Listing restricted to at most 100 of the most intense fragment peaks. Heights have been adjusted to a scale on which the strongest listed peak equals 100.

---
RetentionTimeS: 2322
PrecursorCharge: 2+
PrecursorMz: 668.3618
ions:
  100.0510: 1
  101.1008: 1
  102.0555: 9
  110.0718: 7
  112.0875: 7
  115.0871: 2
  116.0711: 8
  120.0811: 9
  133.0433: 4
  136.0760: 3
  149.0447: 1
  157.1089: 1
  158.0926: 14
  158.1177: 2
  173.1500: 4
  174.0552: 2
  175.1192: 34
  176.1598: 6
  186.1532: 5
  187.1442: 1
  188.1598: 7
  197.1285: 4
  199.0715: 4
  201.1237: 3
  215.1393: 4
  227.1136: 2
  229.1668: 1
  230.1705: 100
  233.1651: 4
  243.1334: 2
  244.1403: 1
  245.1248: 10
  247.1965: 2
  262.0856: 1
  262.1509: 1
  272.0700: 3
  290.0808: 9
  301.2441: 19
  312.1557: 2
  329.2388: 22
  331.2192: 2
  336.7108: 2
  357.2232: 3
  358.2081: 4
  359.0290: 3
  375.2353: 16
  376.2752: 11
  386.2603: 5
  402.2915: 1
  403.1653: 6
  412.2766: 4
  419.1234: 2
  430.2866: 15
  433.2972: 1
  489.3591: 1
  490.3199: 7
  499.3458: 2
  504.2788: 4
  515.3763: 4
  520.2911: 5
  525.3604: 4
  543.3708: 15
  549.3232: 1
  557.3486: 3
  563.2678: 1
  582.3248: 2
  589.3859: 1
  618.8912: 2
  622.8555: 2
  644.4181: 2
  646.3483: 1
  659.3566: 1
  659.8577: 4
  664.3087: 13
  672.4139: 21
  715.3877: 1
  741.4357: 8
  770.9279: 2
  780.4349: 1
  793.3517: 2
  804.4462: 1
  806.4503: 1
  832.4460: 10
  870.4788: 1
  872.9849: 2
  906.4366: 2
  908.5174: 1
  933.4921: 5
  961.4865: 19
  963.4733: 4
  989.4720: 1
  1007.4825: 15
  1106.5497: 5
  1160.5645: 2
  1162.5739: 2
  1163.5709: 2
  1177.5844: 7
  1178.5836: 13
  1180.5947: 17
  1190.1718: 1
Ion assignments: 175.1192 y1 +R, 262.1509 y2 +S, 375.2353 y3 +L, 504.2788 y4 +E, 664.3087 y5 +C[+57.0215], 793.3517 y6 +E, 906.4366 y7 +L, 1007.4825 y8 +T, 329.2388 b1 +[+229.1629]-V, 430.2866 b2 +T, 543.3708 b3 +L, 672.4139 b4 +E, 832.4460 b5 +C[+57.0215], 961.4865 b6 +E, 157.1089 y1-H2O, 158.0926 y1-NH3, 244.1403 y2-H2O, 245.1248 y2-NH3, 357.2232 y3-H2O, 358.2081 y3-NH3, 989.4720 y8-H2O, 412.2766 b2-H2O, 525.3604 b3-H2O, 301.2441 a1, 402.2915 a2, 515.3763 a3, 644.4181 a4, 804.4462 a5, 933.4921 a6, 659.3566 precursor-H2O(2+), 187.1442 int TL-CO, 197.1285 int TL-H2O, 201.1237 int LS, 215.1393 int TL, 243.1334 int LE, 262.0856 int EC[+57.0215]-CO, 272.0700 int EC[+57.0215]-H2O, 290.0808 int EC[+57.0215], 403.1653 int LEC[+57.0215], 419.1234 int EC[+57.0215]E, 102.0555 Imm-E, 112.0875 Imm-R-NH3, 133.0433 Imm-C(cam), 230.1705 tag ion
Best hit: [+229.1629]-VTLEC[+57.0215]ELSR (secure, 99%)
Error: +1.8 ppm
Protein match: Obscurin (Obscn, A2AAJ9)
Protein positions: 2616-2624
Species: Mus musculus
Precursor neutral mass: 1334.709 Da

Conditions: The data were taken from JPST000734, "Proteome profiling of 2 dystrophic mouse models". The sample was prepared from Mus musculus. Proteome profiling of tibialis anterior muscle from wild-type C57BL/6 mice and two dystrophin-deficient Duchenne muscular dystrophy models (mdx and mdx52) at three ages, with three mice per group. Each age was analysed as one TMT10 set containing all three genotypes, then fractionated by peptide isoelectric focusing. Conditions of this sample: strain: C57BL/6 background; material: tibialis anterior muscle; health: mixed: healthy and Duchenne muscular dystrophy models; time: 80 weeks of age; multiplexed genotypes: wild type, mdx, mdx52 (3 mice each); fraction: IEF fraction 49. The proteins were cleaved with trypsin. Run on Q Exactive, fragmented with HCD.